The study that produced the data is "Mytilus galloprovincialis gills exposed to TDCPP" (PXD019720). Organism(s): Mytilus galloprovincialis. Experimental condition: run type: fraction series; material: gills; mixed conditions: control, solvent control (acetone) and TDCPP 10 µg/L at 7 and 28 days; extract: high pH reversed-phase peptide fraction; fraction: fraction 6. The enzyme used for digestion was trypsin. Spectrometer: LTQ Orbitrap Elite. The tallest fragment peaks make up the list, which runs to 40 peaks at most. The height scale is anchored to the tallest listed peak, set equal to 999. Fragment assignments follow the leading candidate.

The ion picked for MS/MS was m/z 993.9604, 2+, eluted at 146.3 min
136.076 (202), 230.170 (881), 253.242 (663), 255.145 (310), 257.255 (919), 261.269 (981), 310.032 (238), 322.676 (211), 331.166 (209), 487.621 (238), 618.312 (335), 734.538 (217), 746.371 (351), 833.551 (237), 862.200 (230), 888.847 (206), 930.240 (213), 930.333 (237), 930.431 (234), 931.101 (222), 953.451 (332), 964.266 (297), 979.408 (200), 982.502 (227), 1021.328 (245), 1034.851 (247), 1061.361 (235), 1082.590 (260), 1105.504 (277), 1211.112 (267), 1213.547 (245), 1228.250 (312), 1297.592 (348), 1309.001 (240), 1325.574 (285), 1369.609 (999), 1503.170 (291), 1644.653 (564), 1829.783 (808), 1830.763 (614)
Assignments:
- y_8, 953.451
- y_11 +QC[Carbamidomethyl]Q, 1369.609
- y_13 +C[Carbamidomethyl]D, 1644.653
- b_3 +[TMT6plex]-IC[Carbamidomethyl]D, 618.312
- b_4 +Q, 746.371
- b_7 +C[Carbamidomethyl]QA, 1105.504
- b_9 +GY, 1325.574
- y_2-NH3, 255.145
- a_9, 1297.592
- imm. Y, 136.076
- cleaved tag, 230.170
First choice: [TMT6plex]-IC[Carbamidomethyl]DQC[Carbamidomethyl]QAGYWGFPR, 90%
Modifications: a TMT 6/10/11-plex tag on the N-terminus, carbamidomethylation on C2 and carbamidomethylation on C5
Molecular formula: C85[13C]4H128N23[15N]O24S2
Precursor mass error: -0.8 ppm
Matched intensity: 33%
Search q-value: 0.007
Protein match: Laminin, beta 1 (MGAL_10B068290, A0A8B6D042)
Residues: 838-851
Precursor neutral mass: 1985.906 Da
Order taken from the database: C2-D3, C5-Q6, G8-Y9, W10-R14